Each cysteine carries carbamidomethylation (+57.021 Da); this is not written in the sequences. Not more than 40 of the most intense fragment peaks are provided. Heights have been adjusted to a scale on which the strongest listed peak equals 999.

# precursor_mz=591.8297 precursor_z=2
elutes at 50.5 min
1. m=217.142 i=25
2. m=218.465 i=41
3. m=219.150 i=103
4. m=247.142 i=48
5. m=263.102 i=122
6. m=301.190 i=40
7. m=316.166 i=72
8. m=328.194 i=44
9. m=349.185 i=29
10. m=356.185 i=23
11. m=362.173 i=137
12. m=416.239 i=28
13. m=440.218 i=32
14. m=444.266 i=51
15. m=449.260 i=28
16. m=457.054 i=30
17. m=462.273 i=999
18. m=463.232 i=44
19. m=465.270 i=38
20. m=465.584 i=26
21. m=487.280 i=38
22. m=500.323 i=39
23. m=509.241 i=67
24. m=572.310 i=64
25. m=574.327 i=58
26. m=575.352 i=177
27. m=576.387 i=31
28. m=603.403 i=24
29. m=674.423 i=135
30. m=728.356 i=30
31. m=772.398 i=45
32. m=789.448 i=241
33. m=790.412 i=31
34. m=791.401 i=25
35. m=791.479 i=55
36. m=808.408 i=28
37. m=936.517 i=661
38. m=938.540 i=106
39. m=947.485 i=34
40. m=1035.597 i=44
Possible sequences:
1. FVFDVLPFAK (prob. 99%)
Molecular formula: C61H87N11O13 | Matched intensity: 73% | Measured neutral mass: 1181.645 Da | Residues the ladder does not order: P7-K10
Labelled peaks: 462.273 is y4+ | 575.352 is y5+ | 674.423 is y6+ | 789.448 is y7+ | 936.517 is y8+ | 1035.597 is y9+ | 247.142 is b2+ | 509.241 is b4+ | 947.485 is b8-H2O+ | 219.150 is a2+ | 263.102 is internal FD | 316.166 is internal PFA | 362.173 is internal VFD

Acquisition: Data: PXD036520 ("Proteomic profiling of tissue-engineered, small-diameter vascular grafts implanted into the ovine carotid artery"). Material from Ovis aries was analysed. Proteomic profiling of biodegradable small-diameter tissue-engineered vascular grafts explanted from the sheep carotid artery after long-term implantation, to find molecular signatures of graft remodelling or failure. Grafts are compared with intact contralateral carotid arteries from the same animals. Proteins were proteolysed with trypsin. The experiment used timsTOF Pro as its mass spectrometer.